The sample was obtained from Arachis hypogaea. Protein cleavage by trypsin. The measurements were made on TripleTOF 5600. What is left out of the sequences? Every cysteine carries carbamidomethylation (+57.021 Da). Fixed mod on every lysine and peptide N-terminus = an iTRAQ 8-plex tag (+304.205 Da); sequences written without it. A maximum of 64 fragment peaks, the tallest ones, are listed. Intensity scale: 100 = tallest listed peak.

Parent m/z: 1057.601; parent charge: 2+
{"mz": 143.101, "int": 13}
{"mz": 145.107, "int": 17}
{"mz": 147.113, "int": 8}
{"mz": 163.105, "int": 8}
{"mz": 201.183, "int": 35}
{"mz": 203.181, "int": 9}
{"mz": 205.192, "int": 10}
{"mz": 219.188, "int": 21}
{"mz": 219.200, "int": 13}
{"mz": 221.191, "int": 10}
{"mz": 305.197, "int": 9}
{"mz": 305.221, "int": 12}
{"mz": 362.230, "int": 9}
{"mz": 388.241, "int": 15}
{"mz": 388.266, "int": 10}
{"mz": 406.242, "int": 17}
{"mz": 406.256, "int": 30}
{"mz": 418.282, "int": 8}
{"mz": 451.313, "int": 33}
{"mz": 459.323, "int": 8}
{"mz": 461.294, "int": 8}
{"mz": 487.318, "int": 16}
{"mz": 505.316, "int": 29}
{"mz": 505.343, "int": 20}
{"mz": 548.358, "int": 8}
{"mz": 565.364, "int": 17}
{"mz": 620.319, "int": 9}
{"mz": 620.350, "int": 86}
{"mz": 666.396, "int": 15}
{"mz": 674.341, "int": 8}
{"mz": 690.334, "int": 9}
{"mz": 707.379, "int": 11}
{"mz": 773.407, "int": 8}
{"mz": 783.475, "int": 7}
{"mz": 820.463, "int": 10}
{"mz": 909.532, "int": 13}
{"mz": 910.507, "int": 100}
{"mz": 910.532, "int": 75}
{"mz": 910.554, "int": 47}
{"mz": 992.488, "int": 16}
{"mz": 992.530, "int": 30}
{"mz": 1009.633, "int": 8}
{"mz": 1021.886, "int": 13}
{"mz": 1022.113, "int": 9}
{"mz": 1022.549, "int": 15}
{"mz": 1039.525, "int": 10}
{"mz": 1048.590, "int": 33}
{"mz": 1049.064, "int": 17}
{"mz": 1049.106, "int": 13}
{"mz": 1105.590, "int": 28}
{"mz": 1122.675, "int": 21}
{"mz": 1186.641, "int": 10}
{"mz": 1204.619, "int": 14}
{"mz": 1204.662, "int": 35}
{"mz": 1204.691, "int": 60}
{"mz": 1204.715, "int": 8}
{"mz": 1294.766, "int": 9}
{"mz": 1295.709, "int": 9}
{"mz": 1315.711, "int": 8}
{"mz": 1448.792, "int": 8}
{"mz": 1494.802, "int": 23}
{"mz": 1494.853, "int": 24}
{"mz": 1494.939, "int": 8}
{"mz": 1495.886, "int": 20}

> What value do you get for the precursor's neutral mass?
2113.187 Da, where the mass equals 2 times (m/z − 1.00728).

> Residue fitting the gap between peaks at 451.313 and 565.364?
The two peaks differ by 114.051; this matches asparagine (N), residue mass 114.043.

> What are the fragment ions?
y_1 +K (451.313); y_2 +N (565.364); y_3 +T (666.396); y_5 +PF (910.532); y_7 +LV (1122.675); y_11 (1494.853); b_1 +T (406.256); b_2 +V (505.316); b_3 +N(+0.98) (620.350); b_4 +S (707.379); b_5 +L (820.463); b_7 +GD (992.530); b_8 +L (1105.590); b_9 +V (1204.662); b_11 +PF (1448.792); b_2-H2O (487.318); b_9-H2O (1186.641); prec-H2O²⁺ (1048.590); prec-NH3²⁺ (1049.064)

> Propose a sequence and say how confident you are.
{"TVN(+0.98)SLGDLVPFTNK": "99%"}

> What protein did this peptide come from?
allene-oxide cyclase (Ahy_Scaffold8g108482, A0A444WNM3), residues 157 to 170 (other genes whose proteins hold it: 5).

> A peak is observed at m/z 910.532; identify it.
The signal at m/z 910.532 corresponds to y_5, namely the last 5 residues (PFTNK), charge 1+.

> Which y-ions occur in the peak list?
y1, y2, y3, y5, y7 and y11.